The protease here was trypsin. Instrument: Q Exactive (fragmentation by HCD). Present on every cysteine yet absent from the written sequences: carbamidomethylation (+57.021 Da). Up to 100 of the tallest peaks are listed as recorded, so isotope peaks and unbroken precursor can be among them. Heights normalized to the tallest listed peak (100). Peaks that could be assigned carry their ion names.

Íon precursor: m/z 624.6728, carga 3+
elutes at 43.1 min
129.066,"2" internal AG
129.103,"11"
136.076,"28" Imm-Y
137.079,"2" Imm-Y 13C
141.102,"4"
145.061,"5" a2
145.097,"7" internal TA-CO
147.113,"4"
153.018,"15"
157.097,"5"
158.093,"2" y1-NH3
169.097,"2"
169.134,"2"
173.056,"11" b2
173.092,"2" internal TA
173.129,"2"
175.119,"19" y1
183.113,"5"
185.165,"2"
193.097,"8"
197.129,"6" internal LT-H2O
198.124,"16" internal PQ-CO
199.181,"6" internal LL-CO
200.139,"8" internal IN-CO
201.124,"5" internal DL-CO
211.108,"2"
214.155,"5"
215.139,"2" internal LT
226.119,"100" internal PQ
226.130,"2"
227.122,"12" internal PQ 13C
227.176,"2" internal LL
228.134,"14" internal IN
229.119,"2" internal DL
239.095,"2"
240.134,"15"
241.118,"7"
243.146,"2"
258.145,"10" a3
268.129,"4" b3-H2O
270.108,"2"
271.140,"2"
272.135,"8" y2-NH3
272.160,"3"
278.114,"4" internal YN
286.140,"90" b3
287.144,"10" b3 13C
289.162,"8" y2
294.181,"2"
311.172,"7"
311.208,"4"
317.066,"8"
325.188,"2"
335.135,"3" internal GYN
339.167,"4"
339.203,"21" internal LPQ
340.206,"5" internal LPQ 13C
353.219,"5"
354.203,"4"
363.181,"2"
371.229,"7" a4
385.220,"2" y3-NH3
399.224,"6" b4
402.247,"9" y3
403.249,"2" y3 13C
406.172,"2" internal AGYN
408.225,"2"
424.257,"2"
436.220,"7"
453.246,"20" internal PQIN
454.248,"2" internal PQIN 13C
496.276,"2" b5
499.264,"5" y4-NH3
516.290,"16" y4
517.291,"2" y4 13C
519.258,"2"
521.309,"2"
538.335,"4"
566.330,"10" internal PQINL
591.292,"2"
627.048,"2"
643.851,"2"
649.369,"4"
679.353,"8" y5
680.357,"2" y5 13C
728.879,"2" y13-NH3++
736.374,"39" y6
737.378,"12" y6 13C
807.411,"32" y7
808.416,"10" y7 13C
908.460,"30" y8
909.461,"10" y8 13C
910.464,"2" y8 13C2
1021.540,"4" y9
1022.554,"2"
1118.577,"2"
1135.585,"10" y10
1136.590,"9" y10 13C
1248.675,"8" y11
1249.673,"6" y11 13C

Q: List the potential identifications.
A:
1) GDLLPQINLTAGYNINR - 0.99

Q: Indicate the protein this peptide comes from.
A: Outer membrane protein TolC (tolC, A0AAW4AV72), residues 58 to 74.

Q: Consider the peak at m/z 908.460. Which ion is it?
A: The signal at m/z 908.460 corresponds to y8, namely the last 8 residues (TAGYNINR), charge 1+.